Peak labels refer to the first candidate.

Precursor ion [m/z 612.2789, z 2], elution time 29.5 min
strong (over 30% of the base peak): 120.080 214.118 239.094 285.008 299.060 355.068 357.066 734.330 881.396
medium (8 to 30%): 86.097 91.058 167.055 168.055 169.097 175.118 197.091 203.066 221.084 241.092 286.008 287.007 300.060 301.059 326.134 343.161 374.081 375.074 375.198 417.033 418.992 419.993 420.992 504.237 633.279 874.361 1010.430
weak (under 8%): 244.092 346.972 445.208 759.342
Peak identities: y1 +R (175.12), y3 +AE (375.20), y4 +E (504.24), y5 +E (633.28), y6 +T (734.33), y7 +F (881.40), y8 +E (1010.43), b2 +VN (214.12), b3 +E (343.16), b2-NH3 (197.09), b3-NH3 (326.13), F immonium (120.08)
Call: VNEFTEEAER, probability 0.99
Mods: none
Calculated mass: 1222.5466 Da
Matched intensity: 29%
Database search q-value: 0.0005
Measured neutral mass: 1222.543 Da

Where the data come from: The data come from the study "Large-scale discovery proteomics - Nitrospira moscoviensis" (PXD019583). Biological source: Nitrospira moscoviensis. Conditions of this sample: run type: fraction series; strain: M-1; genome: NZ_CP011801.1; material: cells; medium: NOB mineral salts medium with nitrite; setting: membrane bioreactor, steady state; extract: soluble protein fraction, high pH reversed-phase fractionated; fraction: high pH fraction 1. The protease used was trypsin. Note that the instrument was Q Exactive.